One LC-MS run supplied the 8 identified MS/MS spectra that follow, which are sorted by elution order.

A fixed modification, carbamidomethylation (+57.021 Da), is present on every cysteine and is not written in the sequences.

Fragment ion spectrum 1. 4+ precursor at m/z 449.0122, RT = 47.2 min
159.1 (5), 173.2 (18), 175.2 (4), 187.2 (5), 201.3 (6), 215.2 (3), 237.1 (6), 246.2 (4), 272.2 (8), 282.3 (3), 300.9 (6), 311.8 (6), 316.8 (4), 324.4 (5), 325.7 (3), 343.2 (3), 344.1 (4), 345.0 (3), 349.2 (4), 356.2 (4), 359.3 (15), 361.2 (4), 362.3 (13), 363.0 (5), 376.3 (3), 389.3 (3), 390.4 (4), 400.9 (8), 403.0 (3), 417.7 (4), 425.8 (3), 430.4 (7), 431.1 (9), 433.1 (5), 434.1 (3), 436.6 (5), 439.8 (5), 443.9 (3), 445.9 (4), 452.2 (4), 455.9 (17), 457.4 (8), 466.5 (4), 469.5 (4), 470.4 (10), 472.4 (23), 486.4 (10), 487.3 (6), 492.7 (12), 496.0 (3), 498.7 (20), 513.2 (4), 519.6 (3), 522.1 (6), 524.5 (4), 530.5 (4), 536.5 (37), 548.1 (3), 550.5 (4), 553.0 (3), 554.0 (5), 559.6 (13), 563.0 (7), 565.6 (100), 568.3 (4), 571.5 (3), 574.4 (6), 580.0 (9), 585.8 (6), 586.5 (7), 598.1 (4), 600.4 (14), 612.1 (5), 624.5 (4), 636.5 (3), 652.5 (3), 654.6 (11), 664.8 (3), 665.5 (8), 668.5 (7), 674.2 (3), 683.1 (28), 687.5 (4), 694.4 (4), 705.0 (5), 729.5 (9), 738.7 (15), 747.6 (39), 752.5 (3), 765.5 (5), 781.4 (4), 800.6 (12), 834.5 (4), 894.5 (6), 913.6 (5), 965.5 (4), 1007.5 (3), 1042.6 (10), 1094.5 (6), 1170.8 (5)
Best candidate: VSLEGHKEIAEKLLAR [very high]
Fragment matches: a2 = 159.1; y1 = 175.2; b2 = 187.2; y2 = 246.2; a3 = 272.2; y3 = 359.3; y7^2 = 400.9; y12^3 = 455.9; y8^2 = 457.4; y4 = 472.4; b5 = 486.4; y13^3 = 498.7; y14^3 = 536.5; y15^3 = 565.6; y5 = 600.4; y11^2 = 654.6; y12^2 = 683.1; y6 = 729.5; y13-H2O^2 = 738.7; y13^2 = 747.6; y7 = 800.6; y8 = 913.6; y9 = 1042.6; y10 = 1170.8

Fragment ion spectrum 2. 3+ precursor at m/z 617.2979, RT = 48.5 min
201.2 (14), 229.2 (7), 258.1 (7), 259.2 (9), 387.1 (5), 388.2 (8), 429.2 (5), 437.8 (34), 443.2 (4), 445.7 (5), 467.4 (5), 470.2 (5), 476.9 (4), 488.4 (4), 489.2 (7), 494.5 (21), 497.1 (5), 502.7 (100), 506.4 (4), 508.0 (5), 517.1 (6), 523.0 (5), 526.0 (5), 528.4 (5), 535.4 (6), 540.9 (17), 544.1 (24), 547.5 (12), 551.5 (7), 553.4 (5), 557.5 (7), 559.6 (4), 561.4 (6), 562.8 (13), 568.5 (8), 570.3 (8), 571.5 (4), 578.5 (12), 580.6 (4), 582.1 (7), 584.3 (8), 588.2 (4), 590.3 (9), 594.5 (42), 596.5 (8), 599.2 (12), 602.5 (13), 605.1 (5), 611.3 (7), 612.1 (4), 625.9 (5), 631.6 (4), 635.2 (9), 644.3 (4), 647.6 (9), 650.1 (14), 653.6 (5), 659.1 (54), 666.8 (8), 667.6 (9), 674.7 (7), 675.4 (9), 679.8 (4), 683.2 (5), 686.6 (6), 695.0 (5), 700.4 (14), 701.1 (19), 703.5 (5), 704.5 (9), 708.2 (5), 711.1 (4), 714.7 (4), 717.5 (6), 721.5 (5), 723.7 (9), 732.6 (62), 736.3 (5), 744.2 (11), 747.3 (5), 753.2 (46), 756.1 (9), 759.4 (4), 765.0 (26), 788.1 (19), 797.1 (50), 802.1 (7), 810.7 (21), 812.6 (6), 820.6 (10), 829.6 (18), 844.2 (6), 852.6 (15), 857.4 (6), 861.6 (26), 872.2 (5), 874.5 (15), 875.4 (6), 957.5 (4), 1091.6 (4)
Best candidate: GAEEM(+15.99)ETVIPTDVMRR [very high]
Fragment matches: b3 = 258.1; b4 = 387.1; y7^2 = 437.8; y8^2 = 494.5; y9^2 = 544.1; y4 = 561.4; y10^2 = 594.5; a6 = 635.2; y11^2 = 659.1; y12^2 = 732.6; y6-H2O = 759.4; y13-H2O^2 = 788.1; y13^2 = 797.1; b15-H2O^2 = 829.6; y14-H2O^2 = 852.6; y14^2 = 861.6; y7 = 874.5; y7 iso1 = 875.4

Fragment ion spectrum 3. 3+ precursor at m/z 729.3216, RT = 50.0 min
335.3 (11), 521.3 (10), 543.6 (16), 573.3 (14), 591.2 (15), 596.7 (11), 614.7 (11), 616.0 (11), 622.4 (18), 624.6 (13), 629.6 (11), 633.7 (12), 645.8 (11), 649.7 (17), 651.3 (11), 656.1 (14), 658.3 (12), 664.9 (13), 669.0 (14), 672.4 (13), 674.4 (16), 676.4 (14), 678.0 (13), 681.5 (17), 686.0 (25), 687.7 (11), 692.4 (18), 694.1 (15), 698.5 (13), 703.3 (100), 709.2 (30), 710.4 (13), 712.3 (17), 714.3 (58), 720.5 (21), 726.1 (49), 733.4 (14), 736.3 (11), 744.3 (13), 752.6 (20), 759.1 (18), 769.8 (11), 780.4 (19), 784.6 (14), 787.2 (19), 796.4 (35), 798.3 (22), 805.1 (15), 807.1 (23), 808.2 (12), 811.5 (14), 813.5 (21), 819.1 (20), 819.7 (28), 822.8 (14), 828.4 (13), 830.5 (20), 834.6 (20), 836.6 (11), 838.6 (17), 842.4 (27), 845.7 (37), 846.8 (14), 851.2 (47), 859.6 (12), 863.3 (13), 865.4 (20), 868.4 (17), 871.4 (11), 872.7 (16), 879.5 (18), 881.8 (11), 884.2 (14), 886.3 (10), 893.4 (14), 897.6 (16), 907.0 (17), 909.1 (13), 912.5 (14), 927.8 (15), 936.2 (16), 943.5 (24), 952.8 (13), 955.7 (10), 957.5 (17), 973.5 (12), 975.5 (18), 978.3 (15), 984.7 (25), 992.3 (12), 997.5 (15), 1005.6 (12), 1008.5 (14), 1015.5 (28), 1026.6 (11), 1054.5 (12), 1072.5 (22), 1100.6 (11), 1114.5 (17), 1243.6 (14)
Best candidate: SMSSMKESFVEM(+15.99)SSTSVMGK [very high]
Fragment matches: y3 = 335.3; y5 = 521.3; y6 = 622.4; y13^2 = 703.3; y7 = 709.2; y7 iso1 = 710.4; y8 = 796.4; b8 = 868.4; y16^2 = 897.6; y9 = 943.5; y18^2 = 984.7; b9 = 1015.5; y10 = 1072.5; b10 = 1114.5; b11 = 1243.6

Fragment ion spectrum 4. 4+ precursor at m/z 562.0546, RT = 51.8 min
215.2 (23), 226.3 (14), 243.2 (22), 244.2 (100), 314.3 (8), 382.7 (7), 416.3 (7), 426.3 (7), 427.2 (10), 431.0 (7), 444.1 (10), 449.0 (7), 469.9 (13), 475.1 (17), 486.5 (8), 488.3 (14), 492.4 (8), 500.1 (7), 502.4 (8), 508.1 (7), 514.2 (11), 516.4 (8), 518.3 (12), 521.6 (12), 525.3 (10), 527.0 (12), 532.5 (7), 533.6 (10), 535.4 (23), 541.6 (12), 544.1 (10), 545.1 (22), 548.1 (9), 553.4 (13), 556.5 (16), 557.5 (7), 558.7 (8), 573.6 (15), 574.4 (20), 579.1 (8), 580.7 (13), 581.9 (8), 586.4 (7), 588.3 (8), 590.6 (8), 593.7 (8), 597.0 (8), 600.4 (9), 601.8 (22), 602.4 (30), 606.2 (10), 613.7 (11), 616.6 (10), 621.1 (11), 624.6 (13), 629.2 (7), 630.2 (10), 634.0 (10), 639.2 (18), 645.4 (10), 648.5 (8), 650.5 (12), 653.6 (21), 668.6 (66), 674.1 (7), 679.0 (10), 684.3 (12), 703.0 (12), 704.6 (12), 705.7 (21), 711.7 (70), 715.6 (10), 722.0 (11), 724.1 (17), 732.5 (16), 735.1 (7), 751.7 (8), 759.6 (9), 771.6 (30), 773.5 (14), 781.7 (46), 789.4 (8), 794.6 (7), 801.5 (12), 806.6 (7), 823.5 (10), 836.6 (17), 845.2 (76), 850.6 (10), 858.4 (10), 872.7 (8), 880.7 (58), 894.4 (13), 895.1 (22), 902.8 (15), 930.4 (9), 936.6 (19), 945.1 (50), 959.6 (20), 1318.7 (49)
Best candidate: IEAQNKPFDARTAVFVVDPK [very high]
Fragment matches: a2 = 215.2; b2 = 243.2; y2 = 244.2; b3 = 314.3; b5 = 556.5; y11^2 = 601.8; y18^3 = 668.6; b6 = 684.3; y6 = 704.6; y19^3 = 711.7; b13^2 = 722.0; b14^2 = 771.6; y14^2 = 781.7; b15^2 = 845.2; y16^2 = 902.8

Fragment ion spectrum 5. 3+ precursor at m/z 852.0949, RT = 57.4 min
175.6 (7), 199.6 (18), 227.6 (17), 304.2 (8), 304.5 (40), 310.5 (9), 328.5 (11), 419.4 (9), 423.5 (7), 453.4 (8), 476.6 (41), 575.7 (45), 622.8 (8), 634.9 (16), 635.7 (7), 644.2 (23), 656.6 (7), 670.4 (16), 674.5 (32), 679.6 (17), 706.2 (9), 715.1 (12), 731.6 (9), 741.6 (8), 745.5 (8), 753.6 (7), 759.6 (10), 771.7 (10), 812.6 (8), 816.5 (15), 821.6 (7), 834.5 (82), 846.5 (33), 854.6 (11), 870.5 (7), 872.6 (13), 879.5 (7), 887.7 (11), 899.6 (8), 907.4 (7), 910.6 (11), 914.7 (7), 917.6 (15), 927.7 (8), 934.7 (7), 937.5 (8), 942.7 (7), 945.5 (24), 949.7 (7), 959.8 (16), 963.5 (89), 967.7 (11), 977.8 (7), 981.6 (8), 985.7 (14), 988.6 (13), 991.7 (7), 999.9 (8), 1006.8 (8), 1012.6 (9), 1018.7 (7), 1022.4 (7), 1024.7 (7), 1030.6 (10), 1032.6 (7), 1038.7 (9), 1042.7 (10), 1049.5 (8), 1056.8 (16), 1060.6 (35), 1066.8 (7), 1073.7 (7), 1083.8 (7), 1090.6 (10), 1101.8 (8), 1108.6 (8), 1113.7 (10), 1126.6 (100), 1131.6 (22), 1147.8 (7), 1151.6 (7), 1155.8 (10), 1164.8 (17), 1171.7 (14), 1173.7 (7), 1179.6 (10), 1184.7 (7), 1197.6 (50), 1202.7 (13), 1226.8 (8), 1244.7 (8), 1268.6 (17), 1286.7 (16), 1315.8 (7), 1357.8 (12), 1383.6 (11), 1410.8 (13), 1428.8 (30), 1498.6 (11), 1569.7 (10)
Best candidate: ILTITKTTLADDAAYECVVGDER [very high]
Fragment matches: y2 = 304.5; b3 = 328.5; y3 = 419.4; b4-H2O = 423.5; y4 = 476.6; y5 = 575.7; y11^2 or b12-H2O^2 = 634.9; b12^2 = 644.2; b6 or b13-H2O^2 = 670.4; y6 = 674.5; b13^2 = 679.6; b14-H2O^2 = 706.2; b14^2 = 715.1; b7-H2O = 753.6; b7 = 771.7; y7-H2O = 816.5; y7 = 834.5; prec-H2O^3 = 846.5; b8-H2O = 854.6; b8 = 872.6; y8-H2O = 945.5; y8 = 963.5; b9-H2O = 967.7; b18-H2O^2 = 981.6; b9 = 985.7; b10-H2O = 1038.7; b10 = 1056.8; y9-H2O = 1108.6; y9 = 1126.6; y21-H2O^2 = 1155.8; y21^2 = 1164.8; b11 = 1171.7; y10-H2O = 1179.6; y10 = 1197.6; y11 = 1268.6; b12 = 1286.7; b13 = 1357.8; y12 = 1383.6; b14 = 1428.8; y13 = 1498.6; y14 = 1569.7

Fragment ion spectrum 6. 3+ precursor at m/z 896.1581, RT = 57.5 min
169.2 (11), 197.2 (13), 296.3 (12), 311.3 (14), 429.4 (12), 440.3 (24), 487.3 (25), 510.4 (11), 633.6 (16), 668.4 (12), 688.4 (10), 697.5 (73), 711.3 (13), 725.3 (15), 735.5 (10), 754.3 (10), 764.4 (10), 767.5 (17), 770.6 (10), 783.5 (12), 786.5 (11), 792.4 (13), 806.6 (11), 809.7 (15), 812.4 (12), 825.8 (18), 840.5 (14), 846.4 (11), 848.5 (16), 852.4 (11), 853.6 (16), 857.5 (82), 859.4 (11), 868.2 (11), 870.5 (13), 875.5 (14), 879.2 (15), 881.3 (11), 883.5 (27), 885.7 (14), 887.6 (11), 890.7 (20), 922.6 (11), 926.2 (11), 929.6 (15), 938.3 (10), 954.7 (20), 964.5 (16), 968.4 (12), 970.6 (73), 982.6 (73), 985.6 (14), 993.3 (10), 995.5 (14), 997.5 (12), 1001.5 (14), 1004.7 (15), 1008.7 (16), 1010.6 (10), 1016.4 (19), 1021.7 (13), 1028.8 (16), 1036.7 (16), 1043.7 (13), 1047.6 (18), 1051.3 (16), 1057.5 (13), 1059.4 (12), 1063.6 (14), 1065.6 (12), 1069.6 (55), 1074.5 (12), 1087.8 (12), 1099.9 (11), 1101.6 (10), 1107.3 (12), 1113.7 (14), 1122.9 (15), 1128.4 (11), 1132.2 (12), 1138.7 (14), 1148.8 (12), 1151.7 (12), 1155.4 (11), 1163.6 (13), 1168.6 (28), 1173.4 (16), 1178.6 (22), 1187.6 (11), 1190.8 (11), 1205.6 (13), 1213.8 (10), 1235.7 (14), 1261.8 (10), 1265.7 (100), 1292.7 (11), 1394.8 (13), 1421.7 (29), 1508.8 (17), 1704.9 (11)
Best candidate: SKPELAVSAVPVNEPVVICPLPQSR [very high]
Fragment matches: y7^2 = 429.4; y4 = 487.3; y11^2 = 633.6; y6 = 697.5; b14^2 = 711.3; b7 = 725.3; b16^2 = 809.7; b8 = 812.4; y7 = 857.5; b9 = 883.5; y17^2 = 938.3; b10-H2O = 964.5; y8 = 970.6; b10 = 982.6; y9 = 1069.6; y10 = 1168.6; b12 or y22-H2O^2 = 1178.6; y11 = 1265.7; b13 = 1292.7; y12 = 1394.8; b14 = 1421.7; y13 = 1508.8; y15 = 1704.9

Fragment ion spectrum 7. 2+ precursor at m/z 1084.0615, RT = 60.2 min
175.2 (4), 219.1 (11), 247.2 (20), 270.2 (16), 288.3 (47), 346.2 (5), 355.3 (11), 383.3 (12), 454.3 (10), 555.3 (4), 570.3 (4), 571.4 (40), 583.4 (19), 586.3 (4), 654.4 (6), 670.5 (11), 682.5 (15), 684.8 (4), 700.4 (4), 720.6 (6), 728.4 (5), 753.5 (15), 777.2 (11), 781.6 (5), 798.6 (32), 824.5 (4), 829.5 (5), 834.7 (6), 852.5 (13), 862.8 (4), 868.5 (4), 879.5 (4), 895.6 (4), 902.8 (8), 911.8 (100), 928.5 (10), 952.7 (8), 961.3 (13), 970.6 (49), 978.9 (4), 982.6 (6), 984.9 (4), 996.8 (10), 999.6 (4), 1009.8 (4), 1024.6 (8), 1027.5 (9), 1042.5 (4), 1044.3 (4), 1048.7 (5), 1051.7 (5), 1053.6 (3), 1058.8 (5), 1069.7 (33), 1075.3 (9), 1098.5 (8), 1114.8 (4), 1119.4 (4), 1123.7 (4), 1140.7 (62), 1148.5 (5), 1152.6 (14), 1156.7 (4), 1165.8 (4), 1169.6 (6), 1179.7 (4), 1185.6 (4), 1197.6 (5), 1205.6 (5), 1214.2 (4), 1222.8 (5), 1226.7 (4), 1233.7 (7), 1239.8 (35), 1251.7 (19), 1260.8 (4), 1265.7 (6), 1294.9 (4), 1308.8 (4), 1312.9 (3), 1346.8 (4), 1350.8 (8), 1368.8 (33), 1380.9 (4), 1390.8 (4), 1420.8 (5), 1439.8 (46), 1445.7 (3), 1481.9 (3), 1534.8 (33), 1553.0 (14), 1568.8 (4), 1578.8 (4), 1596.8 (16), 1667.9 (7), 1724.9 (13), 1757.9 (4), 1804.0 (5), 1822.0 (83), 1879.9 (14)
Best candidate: DMVPGDIAEVAVGDKVPADIR [very high]
Fragment matches: y1 = 175.2; a2 = 219.1; b2 = 247.2; y2-H2O = 270.2; y2 = 288.3; b3 = 346.2; y5 = 571.4; y6 = 670.5; a7 = 700.4; y14^2 = 720.6; b7 = 728.4; y15^2 = 777.2; y7 = 798.6; y16^2 = 834.7; y8-H2O = 895.6; y18-H2O^2 = 902.8; y18^2 = 911.8; b9 = 928.5; y19^2 = 961.3; y9 = 970.6; a10 = 999.6; b10 = 1027.5; y10-H2O = 1051.7; y10 = 1069.7; prec-H2O^2 = 1075.3; b11 = 1098.5; y11-NH3 = 1123.7; y11 = 1140.7; b12-H2O = 1179.7; b12 = 1197.6; y12-NH3 = 1222.8; a13 = 1226.7; y12 = 1239.8; y13-H2O = 1350.8; y13 = 1368.8; y14 = 1439.8; y15 = 1553.0; b16-H2O = 1578.8; b16 = 1596.8; y16 = 1667.9; y17 = 1724.9; y18-H2O = 1804.0; y18 = 1822.0; b19 = 1879.9

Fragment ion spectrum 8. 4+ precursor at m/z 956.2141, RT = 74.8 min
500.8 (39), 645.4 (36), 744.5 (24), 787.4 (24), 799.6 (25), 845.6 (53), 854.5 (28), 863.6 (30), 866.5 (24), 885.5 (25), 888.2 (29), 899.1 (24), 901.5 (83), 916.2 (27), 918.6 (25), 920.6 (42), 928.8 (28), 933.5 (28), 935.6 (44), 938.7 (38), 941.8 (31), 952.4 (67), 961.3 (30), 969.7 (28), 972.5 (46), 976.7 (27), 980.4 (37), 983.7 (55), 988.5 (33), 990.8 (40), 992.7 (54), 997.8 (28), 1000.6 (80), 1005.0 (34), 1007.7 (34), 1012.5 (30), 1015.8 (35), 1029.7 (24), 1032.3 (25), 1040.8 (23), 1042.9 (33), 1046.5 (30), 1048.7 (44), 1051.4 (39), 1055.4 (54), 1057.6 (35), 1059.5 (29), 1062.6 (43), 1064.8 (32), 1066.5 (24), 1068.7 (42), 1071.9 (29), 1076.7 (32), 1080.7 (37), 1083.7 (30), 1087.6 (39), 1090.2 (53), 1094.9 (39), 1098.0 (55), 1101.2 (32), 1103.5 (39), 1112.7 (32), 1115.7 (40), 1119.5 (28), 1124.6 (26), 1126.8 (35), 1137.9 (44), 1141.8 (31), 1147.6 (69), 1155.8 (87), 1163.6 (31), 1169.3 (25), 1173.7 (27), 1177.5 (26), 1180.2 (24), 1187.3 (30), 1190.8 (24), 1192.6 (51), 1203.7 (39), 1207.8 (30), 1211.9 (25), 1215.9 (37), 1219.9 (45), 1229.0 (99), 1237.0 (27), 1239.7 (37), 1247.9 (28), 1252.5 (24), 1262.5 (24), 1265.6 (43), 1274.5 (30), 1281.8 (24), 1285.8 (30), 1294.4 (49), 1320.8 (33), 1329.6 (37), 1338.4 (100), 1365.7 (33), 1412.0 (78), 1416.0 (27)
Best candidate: RAAAEGGSSNVFSMFDQTQIQEFKEAFTVIDQNR [high]
Fragment matches: b11^2 = 500.8; y5 = 645.4; y6 = 744.5; b9 = 787.4; y7 = 845.6; b10 = 901.5; y8 = 992.7; b11 = 1000.6; b20-H2O^2 = 1040.8; b12 = 1147.6; y19^2 = 1155.8; b22-H2O^2 or y31-H2O^3 = 1169.3; y10 = 1192.6; y21-H2O^2 = 1285.8; y11 = 1320.8; y22^2 = 1338.4; b14 = 1365.7; y23^2 = 1412.0; b26^2 = 1416.0

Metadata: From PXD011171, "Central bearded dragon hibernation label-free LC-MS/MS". The origin of the sample is Pogona vitticeps. The peptides come from proteins digested with trypsin. The instrument used was Orbitrap Fusion Lumos. Fragment tolerance: 0.5 m/z.